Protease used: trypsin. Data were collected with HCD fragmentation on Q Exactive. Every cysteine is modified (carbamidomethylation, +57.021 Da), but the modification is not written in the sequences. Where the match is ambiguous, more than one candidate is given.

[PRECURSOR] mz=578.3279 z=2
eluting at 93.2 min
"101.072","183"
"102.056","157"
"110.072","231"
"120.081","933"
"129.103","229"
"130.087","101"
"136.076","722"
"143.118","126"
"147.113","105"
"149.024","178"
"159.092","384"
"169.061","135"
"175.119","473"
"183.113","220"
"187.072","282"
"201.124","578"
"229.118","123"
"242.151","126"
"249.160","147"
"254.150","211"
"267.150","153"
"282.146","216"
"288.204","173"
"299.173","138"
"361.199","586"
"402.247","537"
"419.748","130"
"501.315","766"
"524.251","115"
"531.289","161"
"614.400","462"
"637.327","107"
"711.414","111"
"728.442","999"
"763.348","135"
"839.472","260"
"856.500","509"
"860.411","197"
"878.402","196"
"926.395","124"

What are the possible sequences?
EGLQNLVNLR (99%)

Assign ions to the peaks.
728.442 y6+, 501.315 y4+, 402.247 y3+, 856.500 y7+, 175.119 y1+, 614.400 y5+, 187.072 b2+, 839.472 y7-NH3+, 282.146 b3-H2O+, 101.072 imm. Q, 288.204 y2+, 102.056 a1+, 299.173 int. GLQ, 169.061 b2-H2O+, 242.151 int. LQ, 524.251 b5-H2O+, 711.414 y6-NH3+, 637.327 b6-H2O+

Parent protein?
Protein phosphatase 1 regulatory subunit 7 (PPP1R7, Q15435), residues 246 to 255.

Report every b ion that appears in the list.
b2.

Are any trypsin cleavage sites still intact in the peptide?
None present.

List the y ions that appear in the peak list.
y1, y2, y3, y4, y5, y6 and y7.